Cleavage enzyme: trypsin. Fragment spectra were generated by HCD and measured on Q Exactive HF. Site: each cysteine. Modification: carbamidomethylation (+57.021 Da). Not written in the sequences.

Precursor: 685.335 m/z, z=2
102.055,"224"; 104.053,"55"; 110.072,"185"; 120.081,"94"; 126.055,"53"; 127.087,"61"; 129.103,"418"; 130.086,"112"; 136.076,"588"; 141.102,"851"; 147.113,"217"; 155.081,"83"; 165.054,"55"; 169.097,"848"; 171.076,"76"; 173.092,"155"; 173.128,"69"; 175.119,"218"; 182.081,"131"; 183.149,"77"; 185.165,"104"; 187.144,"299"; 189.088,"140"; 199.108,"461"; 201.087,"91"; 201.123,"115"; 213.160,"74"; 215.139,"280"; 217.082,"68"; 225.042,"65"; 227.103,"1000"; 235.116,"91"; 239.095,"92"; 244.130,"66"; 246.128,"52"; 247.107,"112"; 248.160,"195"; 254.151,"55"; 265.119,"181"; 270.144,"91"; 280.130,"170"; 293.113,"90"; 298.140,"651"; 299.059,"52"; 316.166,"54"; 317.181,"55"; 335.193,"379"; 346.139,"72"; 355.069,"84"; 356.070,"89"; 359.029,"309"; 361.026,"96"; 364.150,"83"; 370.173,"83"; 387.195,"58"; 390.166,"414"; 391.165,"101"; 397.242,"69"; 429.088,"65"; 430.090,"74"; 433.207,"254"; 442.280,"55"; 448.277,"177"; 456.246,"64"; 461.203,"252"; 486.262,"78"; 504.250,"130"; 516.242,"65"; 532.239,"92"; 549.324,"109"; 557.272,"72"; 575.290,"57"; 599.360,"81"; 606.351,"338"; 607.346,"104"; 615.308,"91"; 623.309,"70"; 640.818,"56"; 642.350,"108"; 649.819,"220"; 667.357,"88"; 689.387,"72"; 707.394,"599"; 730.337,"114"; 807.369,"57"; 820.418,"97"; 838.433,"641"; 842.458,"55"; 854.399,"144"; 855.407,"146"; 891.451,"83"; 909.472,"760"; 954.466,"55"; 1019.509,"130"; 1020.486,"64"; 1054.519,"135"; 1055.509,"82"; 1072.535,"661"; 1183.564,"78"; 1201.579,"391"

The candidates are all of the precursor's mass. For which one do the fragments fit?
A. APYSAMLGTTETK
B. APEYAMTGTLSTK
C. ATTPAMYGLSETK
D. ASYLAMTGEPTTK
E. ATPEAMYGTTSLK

Choice B, APEYAMTGTLSTK. Match counts for b and y ions: 5 for A, 16 for B, 4 for C, 3 for D and 7 for E.

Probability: 99%
Matched peaks: y1 (147.11) | y2 (248.16) | y3 (335.19) | y4 (448.28) | y5 (549.32) | y6 (606.35) | y7 (707.39) | y8 (838.43) | y9 (909.47) | y10 (1072.54) | y11 (1201.58) | y12(2+) (649.82) | b2 (169.10) | b3 (298.14) | b4 (461.20) | b5 (532.24) | y1-H2O (129.10) | y1-NH3 (130.09) | y3-H2O (317.18) | y7-H2O (689.39) | y8-H2O (820.42) | y10-H2O (1054.52) | y10-NH3 (1055.51) | y11-H2O (1183.56) | y12-H2O(2+) (640.82) | b3-H2O (280.13) | a2 (141.10) | a3 (270.14) | a4 (433.21) | internal-ST-H2O (171.08) | internal-LS-CO (173.13) | internal-TL-CO (187.14) | internal-ST (189.09) | internal-PE-CO (199.11) | internal-LS (201.12) | internal-TL (215.14) | internal-PE (227.10) | internal-EY-CO (265.12) | internal-EY (293.11) | internal-EYA-H2O (346.14) | internal-EYA (364.15) | internal-PEY (390.17) | internal-MTGT (391.17) | immonium E (102.06) | immonium M (104.05) | immonium Y (136.08)